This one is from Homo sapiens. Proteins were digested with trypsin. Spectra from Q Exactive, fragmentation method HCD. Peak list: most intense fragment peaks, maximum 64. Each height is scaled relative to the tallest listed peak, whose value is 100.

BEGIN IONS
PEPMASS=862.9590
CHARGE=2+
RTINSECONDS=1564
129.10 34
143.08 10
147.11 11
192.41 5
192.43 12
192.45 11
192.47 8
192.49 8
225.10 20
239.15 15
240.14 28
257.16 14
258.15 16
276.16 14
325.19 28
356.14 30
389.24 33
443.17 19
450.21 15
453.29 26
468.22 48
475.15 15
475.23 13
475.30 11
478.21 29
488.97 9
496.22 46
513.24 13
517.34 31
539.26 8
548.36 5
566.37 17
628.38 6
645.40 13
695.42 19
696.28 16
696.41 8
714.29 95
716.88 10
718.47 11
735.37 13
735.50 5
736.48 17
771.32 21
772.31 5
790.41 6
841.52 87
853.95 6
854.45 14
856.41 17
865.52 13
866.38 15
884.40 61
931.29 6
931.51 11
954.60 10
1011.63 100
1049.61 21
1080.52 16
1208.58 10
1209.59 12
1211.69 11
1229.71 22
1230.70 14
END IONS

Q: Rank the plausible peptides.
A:
1) AAESHW(diox)GLPVQKLEK 0.90

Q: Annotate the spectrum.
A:
1011.63: y9
714.29: b6
841.52: y7
884.40: b8
468.22: a5
496.22: b5
129.10: y1-H2O
389.24: y3
517.34: y4
356.14: internal-HW(diox)
478.21: b5-H2O
325.19: internal-PVQ
453.29: internal-PVQK
1229.71: y10
771.32: b7
225.10: internal-SH
443.17: internal-SHW(diox)
695.42: internal-PVQKLE
566.37: internal-PVQKL
856.41: a8
1080.52: b10
696.28: b6-H2O
258.15: y2-H2O
866.38: b8-H2O
276.16: y2
854.45: parent-NH3^2+
257.16: internal-QK
645.40: y5
1209.59: b11 isotope
1211.69: y10-H2O
147.11: y1
1208.58: b11
143.08: b2
954.60: y8
628.38: y5-NH3
853.95: parent-H2O^2+

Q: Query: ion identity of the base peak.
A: The signal at m/z 1011.63 corresponds to y9, namely the last 9 residues (GLPVQKLEK), charge 1+.

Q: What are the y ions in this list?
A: y1, y2, y3, y4, y5, y7, y8, y9 and y10.

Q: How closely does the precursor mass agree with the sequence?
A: The calculated m/z equals 862.9519; accordingly, the error equals +8.2 ppm.

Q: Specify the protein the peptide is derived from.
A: Protein SLX4IP (SLX4IP, Q5VYV7), residues 228 to 242.